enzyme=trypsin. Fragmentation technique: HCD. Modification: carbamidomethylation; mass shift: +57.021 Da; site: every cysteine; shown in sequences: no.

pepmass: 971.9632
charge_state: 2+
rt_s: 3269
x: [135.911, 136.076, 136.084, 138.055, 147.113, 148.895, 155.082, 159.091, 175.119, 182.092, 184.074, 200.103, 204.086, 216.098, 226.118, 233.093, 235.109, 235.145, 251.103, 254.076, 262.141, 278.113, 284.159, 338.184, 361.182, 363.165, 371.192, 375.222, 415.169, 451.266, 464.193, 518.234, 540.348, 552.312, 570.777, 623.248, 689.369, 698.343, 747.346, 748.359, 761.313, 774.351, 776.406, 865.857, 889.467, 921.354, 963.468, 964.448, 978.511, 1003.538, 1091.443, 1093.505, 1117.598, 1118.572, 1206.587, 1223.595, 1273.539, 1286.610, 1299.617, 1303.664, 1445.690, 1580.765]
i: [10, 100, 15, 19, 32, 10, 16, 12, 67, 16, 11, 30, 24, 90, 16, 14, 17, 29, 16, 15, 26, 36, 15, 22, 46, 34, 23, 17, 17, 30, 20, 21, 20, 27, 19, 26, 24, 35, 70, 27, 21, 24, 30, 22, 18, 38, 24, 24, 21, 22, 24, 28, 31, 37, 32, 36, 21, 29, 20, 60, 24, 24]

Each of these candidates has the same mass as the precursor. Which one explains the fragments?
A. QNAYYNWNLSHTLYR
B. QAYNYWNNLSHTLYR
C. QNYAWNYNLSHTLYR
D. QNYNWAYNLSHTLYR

B, QAYNYWNNLSHTLYR. Counting the matched b and y ions gives 8 for A, 11 for B, 7 for C and 7 for D.

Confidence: 99%
Ions assigned:
ion	m/z
imm Y	136.08
y1	175.12
y10	1303.66
b3	363.17
b2	200.10
y6	776.41
y3	451.27
y10-17	1286.61
y4	552.31
b5-17	623.25
parent-17(2+)	963.47
y12	1580.77
y5	689.37
y2	338.18
y8	1003.54
int NYW	464.19
b2-18	182.09
imm W	159.09